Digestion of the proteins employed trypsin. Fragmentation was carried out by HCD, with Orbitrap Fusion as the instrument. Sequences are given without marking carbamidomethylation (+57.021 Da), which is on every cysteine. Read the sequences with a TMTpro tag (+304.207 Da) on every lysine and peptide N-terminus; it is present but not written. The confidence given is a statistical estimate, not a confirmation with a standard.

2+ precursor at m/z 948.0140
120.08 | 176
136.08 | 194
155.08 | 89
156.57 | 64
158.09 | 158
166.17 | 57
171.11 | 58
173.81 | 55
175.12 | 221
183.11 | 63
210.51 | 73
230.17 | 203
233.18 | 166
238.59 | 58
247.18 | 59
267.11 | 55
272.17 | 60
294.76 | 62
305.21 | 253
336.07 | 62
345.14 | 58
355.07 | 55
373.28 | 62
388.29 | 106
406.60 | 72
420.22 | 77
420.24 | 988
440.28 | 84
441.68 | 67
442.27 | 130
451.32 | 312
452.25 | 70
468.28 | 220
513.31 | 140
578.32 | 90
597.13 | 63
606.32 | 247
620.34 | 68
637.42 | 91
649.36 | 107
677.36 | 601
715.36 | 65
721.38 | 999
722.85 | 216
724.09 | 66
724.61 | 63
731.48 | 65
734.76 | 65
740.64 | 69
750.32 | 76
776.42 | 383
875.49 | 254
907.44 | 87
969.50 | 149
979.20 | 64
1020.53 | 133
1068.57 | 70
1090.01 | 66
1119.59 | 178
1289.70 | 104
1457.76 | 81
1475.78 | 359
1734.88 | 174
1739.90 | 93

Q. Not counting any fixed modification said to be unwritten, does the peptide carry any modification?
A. No, none.

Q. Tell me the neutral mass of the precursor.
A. 1894.013 Da, calculated as (m/z − 1.00728) × 2.

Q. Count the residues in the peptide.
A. Number of residues: 15.

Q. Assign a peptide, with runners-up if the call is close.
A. DWAVVLADTTVTSGR
Probability: 99%

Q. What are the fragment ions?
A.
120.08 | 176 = none
136.08 | 194 = none
155.08 | 89 = none
156.57 | 64 = none
158.09 | 158 = y1-NH3+
166.17 | 57 = none
171.11 | 58 = int(AV)
173.81 | 55 = none
175.12 | 221 = y1+
183.11 | 63 = none
210.51 | 73 = none
230.17 | 203 = none
233.18 | 166 = none
238.59 | 58 = none
247.18 | 59 = none
267.11 | 55 = none
272.17 | 60 = none
294.76 | 62 = none
305.21 | 253 = intact tag
336.07 | 62 = none
345.14 | 58 = none
355.07 | 55 = none
373.28 | 62 = none
388.29 | 106 = none
406.60 | 72 = none
420.22 | 77 = y4+
420.24 | 988 = b1+
440.28 | 84 = none
441.68 | 67 = none
442.27 | 130 = none
451.32 | 312 = none
452.25 | 70 = none
468.28 | 220 = none
513.31 | 140 = none
578.32 | 90 = a2+
597.13 | 63 = none
606.32 | 247 = b2+
620.34 | 68 = y6+
637.42 | 91 = none
649.36 | 107 = a3+
677.36 | 601 = b3+
715.36 | 65 = none
721.38 | 999 = y7+
722.85 | 216 = none
724.09 | 66 = none
724.61 | 63 = none
731.48 | 65 = none
734.76 | 65 = none
740.64 | 69 = none
750.32 | 76 = none
776.42 | 383 = b4+
875.49 | 254 = b5+
907.44 | 87 = y9+
969.50 | 149 = none
979.20 | 64 = none
1020.53 | 133 = y10+
1068.57 | 70 = none
1090.01 | 66 = none
1119.59 | 178 = y11+
1289.70 | 104 = y13+
1457.76 | 81 = y14-H2O+
1475.78 | 359 = none
1734.88 | 174 = none
1739.90 | 93 = none

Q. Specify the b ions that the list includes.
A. b1, b2, b3, b4 and b5.

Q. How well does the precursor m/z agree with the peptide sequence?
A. Against the calculated m/z of 948.0133, the error is +0.7 ppm.

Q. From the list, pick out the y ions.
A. y1, y4, y6, y7, y9, y10, y11 and y13.

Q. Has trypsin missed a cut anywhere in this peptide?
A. The peptide contains none.